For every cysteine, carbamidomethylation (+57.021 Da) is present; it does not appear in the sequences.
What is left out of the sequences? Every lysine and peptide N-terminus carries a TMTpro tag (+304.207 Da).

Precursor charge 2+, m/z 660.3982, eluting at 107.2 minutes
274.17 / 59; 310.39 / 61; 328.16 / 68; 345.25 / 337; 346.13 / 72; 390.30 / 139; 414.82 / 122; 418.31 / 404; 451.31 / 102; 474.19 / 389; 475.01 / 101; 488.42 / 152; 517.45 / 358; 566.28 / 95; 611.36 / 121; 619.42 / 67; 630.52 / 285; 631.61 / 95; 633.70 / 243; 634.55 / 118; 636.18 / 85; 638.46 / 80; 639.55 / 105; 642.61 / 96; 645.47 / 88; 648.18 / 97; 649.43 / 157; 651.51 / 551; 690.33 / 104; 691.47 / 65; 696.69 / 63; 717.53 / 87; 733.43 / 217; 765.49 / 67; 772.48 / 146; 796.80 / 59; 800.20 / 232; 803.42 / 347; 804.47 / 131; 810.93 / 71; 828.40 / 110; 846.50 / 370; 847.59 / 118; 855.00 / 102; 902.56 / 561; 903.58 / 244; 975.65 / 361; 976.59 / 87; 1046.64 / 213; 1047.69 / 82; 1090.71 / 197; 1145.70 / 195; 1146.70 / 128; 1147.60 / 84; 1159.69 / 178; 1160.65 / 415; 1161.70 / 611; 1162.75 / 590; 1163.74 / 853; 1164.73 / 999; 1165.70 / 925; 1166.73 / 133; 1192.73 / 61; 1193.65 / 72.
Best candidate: LVLSEEAVR
Certainty: very strong, 99%
Elemental formula: C52[13C]7H103N13[15N]2O18; Calculated monoisotopic mass: 1318.7781 Da; Error: +2.8 ppm; Intensity explained: 42%; Backbone bonds with an ion: 8 of 8; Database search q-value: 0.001; From protein: Centrosomal protein of 72 kDa (CEP72, Q9P209); Residues: 8-16; Precursor neutral mass: 1318.782 Da
Annotation: y2 +VR = 274.17; y3 +A = 345.25; y4 +E = 474.19; y6 +SE = 690.33; y7 +L = 803.42; y8 +V = 902.56; b1 +L = 418.31; b2 +V = 517.45; b3 +L = 630.52; b4 +S = 717.53; b5 +E = 846.50; b6 +E = 975.65; b7 +A = 1046.64; b8 +V = 1145.70; y3-NH3 = 328.16; a1 = 390.30; prec-H2O^2 = 651.51; y4 isotope = 475.01; b3 isotope = 631.61; y7 isotope = 804.47; b5 isotope = 847.59; y8 isotope = 903.58; b6 isotope = 976.59; b7 isotope = 1047.69; b8 isotope = 1146.70

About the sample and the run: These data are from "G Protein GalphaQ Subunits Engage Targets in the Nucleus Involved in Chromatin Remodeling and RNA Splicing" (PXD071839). Species of origin: Homo sapiens. Sample details: strain: HEK293A; material: cells; extract: streptavidin pulldown of biotinylated proteins; multiplexed conditions: Galphaq(Q209L)-TurboID, Galphaq(wild type)-TurboID, TurboID-CaaX control. Digest: trypsin. Fragmentation: CID; instrument: Orbitrap Fusion. MS2 resolution: low (0.5 m/z tolerance).